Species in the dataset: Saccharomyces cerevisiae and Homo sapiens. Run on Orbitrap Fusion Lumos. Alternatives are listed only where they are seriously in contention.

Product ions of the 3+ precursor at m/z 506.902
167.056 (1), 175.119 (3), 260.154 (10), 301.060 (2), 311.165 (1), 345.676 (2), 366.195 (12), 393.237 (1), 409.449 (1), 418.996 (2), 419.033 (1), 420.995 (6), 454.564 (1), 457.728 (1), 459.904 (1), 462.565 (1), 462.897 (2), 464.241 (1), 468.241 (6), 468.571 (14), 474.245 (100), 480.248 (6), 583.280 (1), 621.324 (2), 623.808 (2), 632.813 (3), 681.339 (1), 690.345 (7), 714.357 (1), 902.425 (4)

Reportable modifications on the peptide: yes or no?
Yes, record phosphorylation on S6.

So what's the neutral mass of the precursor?
1517.684 Da, where the mass equals 3 times (m/z − 1.00728).

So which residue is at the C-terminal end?
R, arginine.

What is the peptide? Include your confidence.
RVHNNS[Phospho]PDTSRR (99%)

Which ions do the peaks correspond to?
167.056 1 ?
175.119 3 y1+
260.154 10 y4++
301.060 2 ?
311.165 1 b5++
345.676 2 b6-H3PO4++
366.195 12 y6++
393.237 1 b3+
409.449 1 ?
418.996 2 ?
419.033 1 ?
420.995 6 ?
454.564 1 ?
457.728 1 y8-H3PO4++
459.904 1 ?
462.565 1 ?
462.897 2 ?
464.241 1 ?
468.241 6 ?
468.571 14 ?
474.245 100 parent-H3PO4+++
480.248 6 ?
583.280 1 y10-H3PO4++
621.324 2 b5+
623.808 2 b11-H3PO4++
632.813 3 y11-H3PO4++
681.339 1 ?
690.345 7 b6-H3PO4+
714.357 1 y6-NH3+
902.425 4 b8-H3PO4+

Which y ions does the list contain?
y1, y4 and y6.